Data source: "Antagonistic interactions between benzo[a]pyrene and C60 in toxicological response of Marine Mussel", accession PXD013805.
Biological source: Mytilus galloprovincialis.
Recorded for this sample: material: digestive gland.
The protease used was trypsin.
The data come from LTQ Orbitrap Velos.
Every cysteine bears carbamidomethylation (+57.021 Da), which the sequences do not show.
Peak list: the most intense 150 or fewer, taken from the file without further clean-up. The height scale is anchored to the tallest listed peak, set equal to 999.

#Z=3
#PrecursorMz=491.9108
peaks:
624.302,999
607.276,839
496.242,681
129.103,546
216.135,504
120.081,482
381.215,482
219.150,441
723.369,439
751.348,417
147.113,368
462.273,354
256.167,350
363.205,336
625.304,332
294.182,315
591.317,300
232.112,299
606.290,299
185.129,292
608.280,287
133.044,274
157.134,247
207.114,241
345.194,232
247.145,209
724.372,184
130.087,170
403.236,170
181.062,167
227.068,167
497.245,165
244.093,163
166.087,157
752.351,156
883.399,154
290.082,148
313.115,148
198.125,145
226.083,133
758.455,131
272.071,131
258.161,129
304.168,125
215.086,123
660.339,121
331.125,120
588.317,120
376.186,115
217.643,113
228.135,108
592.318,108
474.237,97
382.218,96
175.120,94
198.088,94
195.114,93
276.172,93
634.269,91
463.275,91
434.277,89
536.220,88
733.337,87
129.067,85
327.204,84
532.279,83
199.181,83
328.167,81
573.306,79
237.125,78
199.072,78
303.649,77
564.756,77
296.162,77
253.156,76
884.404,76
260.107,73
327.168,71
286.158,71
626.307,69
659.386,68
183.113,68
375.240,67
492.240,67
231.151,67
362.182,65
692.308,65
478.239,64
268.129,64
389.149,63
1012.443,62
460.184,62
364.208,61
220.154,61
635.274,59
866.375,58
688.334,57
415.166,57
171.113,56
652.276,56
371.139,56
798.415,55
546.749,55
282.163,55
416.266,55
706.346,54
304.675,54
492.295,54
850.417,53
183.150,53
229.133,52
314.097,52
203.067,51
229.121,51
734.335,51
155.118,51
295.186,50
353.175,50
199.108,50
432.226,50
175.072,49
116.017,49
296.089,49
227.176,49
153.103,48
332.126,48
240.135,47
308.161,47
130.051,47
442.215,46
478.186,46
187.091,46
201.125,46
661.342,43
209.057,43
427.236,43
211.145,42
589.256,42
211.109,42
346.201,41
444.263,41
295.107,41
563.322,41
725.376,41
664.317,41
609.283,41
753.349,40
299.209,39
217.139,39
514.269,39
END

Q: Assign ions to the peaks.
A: y1 +K 147.113, y2 +F 294.182, y3 +S 381.215, y4 +D 496.242, y5 +Q 624.302, y6 +V 723.369, y7 +C 883.399, y8 +E 1012.443, b2 +SK 216.135, b3 +F 363.205, b4 +V 462.273, b5 +E 591.317, b5++ 296.162, b6 +C 751.348, b7 +V 850.417, y1-H2O 129.103, y1-NH3 130.087, y2-H2O 276.172, y5-H2O 606.290, y5-NH3 607.276, y5-H2O++ 303.649, y6-NH3 706.346, y7-NH3 866.375, b2-H2O 198.125, b2-NH3 199.108, b3-H2O 345.194, b4-H2O 444.263, b5-H2O 573.306, b6-H2O 733.337, a4 434.277, a5 563.322, internal-DS-CO 175.072, internal-VE-CO 201.125, internal-DS 203.067, internal-VE-H2O 211.109, internal-FV-CO 219.150, internal-VQ 228.135, internal-VE 229.121, internal-CV-CO 232.112, internal-QD 244.093, internal-FV 247.145, internal-CV 260.107, internal-EC-H2O 272.071, internal-EC 290.082, internal-QDS-H2O 313.115, internal-QDS 331.125, internal-VEC-H2O 371.139, internal-KFV 375.240, internal-FVE 376.186, internal-VEC 389.149, internal-FVEC 536.220, F immonium 120.081, C(cam) immonium 133.044, b2 iso1 217.139, internal-FV-CO iso1 220.154, y2 iso1 295.186, internal-QDS iso1 332.126, b3-H2O iso1 346.201, b3 iso1 364.208, y3 iso1 382.218, b4 iso1 463.275, y4 iso1 497.245, b5 iso1 592.318, y5-NH3 iso1 608.280, y5-NH3 iso2 609.283, y5 iso1 625.304, y5 iso2 626.307, y6 iso1 724.372, y6 iso2 725.376, b6-H2O iso1 734.335, b6 iso1 752.351, b6 iso2 753.349, y7 iso1 884.404

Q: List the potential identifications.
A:
- SKFVECVQDSFK (confident)

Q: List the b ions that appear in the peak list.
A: b2, b3, b4, b5, b6 and b7.

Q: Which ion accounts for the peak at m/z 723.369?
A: Identity of m/z 723.369: y6 - the last 6 residues (VQDSFK), charge 1+.